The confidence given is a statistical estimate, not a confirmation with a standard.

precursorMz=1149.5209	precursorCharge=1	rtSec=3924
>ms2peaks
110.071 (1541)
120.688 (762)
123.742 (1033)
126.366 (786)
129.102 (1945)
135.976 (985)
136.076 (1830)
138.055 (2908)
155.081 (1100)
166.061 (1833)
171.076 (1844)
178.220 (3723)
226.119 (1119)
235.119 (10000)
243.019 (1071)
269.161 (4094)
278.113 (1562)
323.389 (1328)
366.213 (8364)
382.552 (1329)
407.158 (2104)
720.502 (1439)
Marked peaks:
| m/z | ion |
|---|---|
| 269.161 | y2 |
| 366.213 | y3 |
| 278.113 | b2 |
| 407.158 | b3 |
| 110.071 | imm H |
| 136.076 | imm Y |
Rank 1: NYEETFPHI
Confidence in the match: confident
Chemical formula: C53H72N12O17
Explained intensity: 37%
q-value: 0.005
Source protein: Mucin-6 (MUC6, Q6W4X9)
Observed mass: 1148.514 Da

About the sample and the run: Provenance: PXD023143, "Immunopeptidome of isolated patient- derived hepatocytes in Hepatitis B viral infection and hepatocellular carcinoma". The sample was prepared from Homo sapiens. The sample: extract: HLA-I bound peptides (immunoprecipitation). A protease was not used on the sample before the peptides were measured. Note that the data were acquired on Orbitrap Fusion Lumos with HCD fragmentation.